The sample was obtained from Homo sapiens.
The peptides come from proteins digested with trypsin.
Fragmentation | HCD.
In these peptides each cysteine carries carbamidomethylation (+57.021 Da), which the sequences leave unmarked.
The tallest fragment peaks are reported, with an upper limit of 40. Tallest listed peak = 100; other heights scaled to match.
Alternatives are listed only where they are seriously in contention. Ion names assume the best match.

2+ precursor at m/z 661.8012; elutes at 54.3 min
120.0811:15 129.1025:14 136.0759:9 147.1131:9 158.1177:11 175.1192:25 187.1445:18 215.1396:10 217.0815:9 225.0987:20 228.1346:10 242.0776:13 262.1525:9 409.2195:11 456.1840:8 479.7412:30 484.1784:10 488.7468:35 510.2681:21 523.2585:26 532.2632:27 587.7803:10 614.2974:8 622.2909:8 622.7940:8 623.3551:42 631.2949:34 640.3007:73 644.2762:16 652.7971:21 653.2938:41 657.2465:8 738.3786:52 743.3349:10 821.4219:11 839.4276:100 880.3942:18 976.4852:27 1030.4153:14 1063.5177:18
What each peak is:
175.1192,y1 +R
262.1525,y2 +S
409.2195,y3 +F
510.2681,y4 +T
623.3551,y5 +L
738.3786,y6 +D
839.4276,y7 +T
976.4852,y8 +H
488.7468,y8^2+
1063.5177,y9 +S
532.2632,y9^2+
484.1784,b4
821.4219,y7-H2O
479.7412,y8-H2O^2+
523.2585,y9-H2O^2+
587.7803,y10-H2O^2+
242.0776,b2-H2O
456.1840,a4
652.7971,parent-H2O^2+
653.2938,parent-NH3^2+
187.1445,LT-CO internal
215.1396,LT internal
217.0815,ES internal
225.0987,SH internal
120.0811,imm. F
Possible peptides: {"[Carbamyl]-SESHTDLTFSR": "99%"}
Modified residues: carbamylation on the N-terminus; Elemental formula: C54H83N17O22; Theoretical neutral mass: 1321.5899 Da; Bond coverage: 9 of 10; From protein: NF-kappa-B-repressing factor (NKRF, O15226); Species: Homo sapiens; Residues whose order the peaks leave open: S1-E2